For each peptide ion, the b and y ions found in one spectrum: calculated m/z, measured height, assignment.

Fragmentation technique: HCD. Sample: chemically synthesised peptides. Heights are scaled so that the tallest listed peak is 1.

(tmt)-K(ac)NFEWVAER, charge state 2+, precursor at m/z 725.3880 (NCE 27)
(175.119, 1.000) <y1>
(304.162, 0.070) <y2>
(375.199, 0.130) <y3>
(395.718, 0.050) <b4²⁺>
(400.276, 0.460) <b1>
(474.267, 0.080) <y4>
(488.758, 0.180) <b5²⁺>
(514.319, 0.120) <b2>
(538.292, 0.140) <b6²⁺>
(573.811, 0.060) <b7²⁺>
(660.346, 0.520) <y5>
(661.387, 0.110) <b3>
(790.430, 0.550) <b4>
(976.509, 0.220) <b5>
(1050.500, 0.230) <y8>
(1075.577, 0.230) <b6>
(1146.615, 0.120) <b7>
(1275.657, 0.270) <b8>

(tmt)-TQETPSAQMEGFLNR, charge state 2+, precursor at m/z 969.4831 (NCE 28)
(175.119, 0.470) <y1>
(289.162, 0.100) <y2>
(331.218, 0.460) <b1>
(402.246, 0.100) <y3>
(459.276, 0.260) <b2>
(588.319, 0.770) <b3>
(606.336, 0.600) <y5>
(689.367, 1.000) <b4>
(735.378, 0.100) <y6>
(866.419, 0.120) <y7>
(873.452, 0.140) <b6>
(944.489, 0.210) <b7>
(994.477, 0.090) <y8>
(1072.547, 0.210) <b8>
(1152.547, 0.060) <y10>
(1203.588, 0.100) <b9>
(1249.599, 0.680) <y11>
(1332.630, 0.190) <b10>
(1350.647, 0.210) <y12>
(1479.690, 0.080) <y13>
(1607.748, 0.090) <y14>

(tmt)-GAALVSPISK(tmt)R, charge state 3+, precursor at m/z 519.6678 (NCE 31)
(175.119, 0.660) <y1>
(266.692, 0.020) <y2²⁺>
(287.192, 0.070) <b1>
(310.208, 0.070) <y3²⁺>
(358.229, 0.120) <b2>
(366.750, 0.030) <y4²⁺>
(415.276, 0.440) <y5²⁺>
(429.266, 0.360) <b3>
(458.793, 0.310) <y6²⁺>
(508.327, 0.170) <y7²⁺>
(542.350, 1.000) <b4>
(564.869, 0.100) <y8²⁺>
(600.387, 0.170) <y9²⁺>
(619.409, 0.160) <y3>
(635.906, 0.130) <y10²⁺>
(641.418, 0.640) <b5>
(691.942, 0.670) <b10²⁺>
(728.450, 0.620) <b6>
(732.493, 0.050) <y4>
(829.546, 0.400) <y5>
(916.578, 0.330) <y6>
(938.587, 0.040) <b8>
(1015.646, 0.120) <y7>

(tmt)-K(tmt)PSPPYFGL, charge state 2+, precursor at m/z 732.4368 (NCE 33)
(132.102, 0.020) <y1>
(189.123, 0.040) <y2>
(336.192, 0.060) <y3>
(434.786, 0.070) <b4²⁺>
(483.313, 0.050) <b5²⁺>
(564.845, 1.000) <b6²⁺>
(587.428, 0.450) <b1>
(596.308, 0.030) <y5>
(638.379, 0.640) <b7²⁺>
(666.889, 0.360) <b8²⁺>
(684.481, 0.010) <b2>
(693.361, 0.400) <y6>
(771.513, 0.200) <b3>
(780.393, 0.010) <y7>
(877.445, 0.080) <y8>
(1128.682, 0.070) <b6>
(1275.750, 0.010) <b7>

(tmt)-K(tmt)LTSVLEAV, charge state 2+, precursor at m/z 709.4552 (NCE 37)
(118.086, 0.080) <y1>
(189.123, 0.100) <y2>
(318.166, 0.010) <y3>
(444.800, 0.550) <b4²⁺>
(494.334, 0.900) <b5²⁺>
(550.876, 0.750) <b6²⁺>
(587.428, 0.060) <b1>
(615.397, 1.000) <b7²⁺>
(650.916, 0.250) <b8²⁺>
(700.512, 0.020) <b2>
(801.560, 0.030) <b3>
(888.592, 0.070) <b4>
(987.660, 0.080) <b5>
(1100.744, 0.050) <b6>
(1229.787, 0.030) <b7>

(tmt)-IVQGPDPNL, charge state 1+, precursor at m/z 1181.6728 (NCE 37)
(246.145, 0.050) <y2>
(343.198, 0.270) <y3>
(343.254, 1.000) <b1>
(442.323, 0.680) <b2>
(458.225, 0.020) <y4>
(555.277, 0.030) <y5>
(570.381, 0.520) <b3>
(612.299, 0.040) <y6>
(627.403, 0.230) <b4>
(724.456, 0.010) <b5>
(740.357, 0.010) <y7>
(839.482, 0.400) <b6>
(1050.578, 0.020) <b8>

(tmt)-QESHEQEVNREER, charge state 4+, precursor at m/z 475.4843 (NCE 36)
(175.119, 0.250) <y1>
(197.107, 0.030) <y4³⁺>
(304.162, 0.260) <y2>
(352.178, 0.030) <y5²⁺>
(356.185, 0.170) <b4²⁺>
(358.229, 0.230) <b1>
(401.712, 0.210) <y6²⁺>
(420.706, 0.160) <b5²⁺>
(433.204, 0.100) <y3>
(442.545, 0.280) <y10³⁺>
(466.233, 0.150) <y7²⁺>
(471.555, 0.130) <y11³⁺>
(484.735, 0.140) <b6²⁺>
(487.271, 0.530) <b2>
(530.263, 0.630) <y8²⁺>
(549.257, 0.130) <b7²⁺>
(574.303, 0.630) <b3>
(575.606, 0.020) <b12³⁺>
(594.784, 1.000) <y9²⁺>
(663.313, 0.170) <y10²⁺>
(706.829, 0.080) <y11²⁺>
(711.362, 0.080) <b4>
(771.351, 0.080) <y12²⁺>
(840.405, 0.030) <b5>

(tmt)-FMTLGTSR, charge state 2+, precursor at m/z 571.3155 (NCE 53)
(175.119, 0.860) <y1>
(262.151, 0.160) <y2>
(363.199, 0.040) <y3>
(377.239, 1.000) <b1>
(420.220, 0.100) <y4>
(508.279, 0.670) <b2>
(533.304, 0.070) <y5>
(609.327, 0.460) <b3>
(634.352, 0.030) <y6>
(722.411, 0.030) <b4>
(765.392, 0.020) <y7>
(779.432, 0.040) <b5>

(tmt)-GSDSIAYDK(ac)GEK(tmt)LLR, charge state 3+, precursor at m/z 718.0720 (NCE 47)
(175.119, 0.630) <y1>
(287.192, 0.150) <b1>
(288.203, 0.090) <y2>
(374.224, 0.110) <b2>
(379.776, 0.070) <y4²⁺>
(401.287, 0.090) <y3>
(472.808, 0.030) <y6²⁺>
(489.251, 1.000) <b3>
(557.861, 0.200) <y7²⁺>
(576.283, 0.810) <b4>
(689.367, 0.330) <b5>
(696.906, 0.020) <y9²⁺>
(758.545, 0.050) <y4>
(760.404, 0.290) <b6>
(832.483, 0.020) <y12²⁺>
(876.464, 0.020) <b12²⁺>
(923.467, 0.040) <b7>
(944.609, 0.060) <y6>
(1038.494, 0.120) <b8>
(1114.715, 0.100) <y7>
(1208.600, 0.010) <b9>
(1229.741, 0.040) <y8>
(1392.805, 0.040) <y9>
(1394.664, 0.020) <b11>
(1463.842, 0.050) <y10>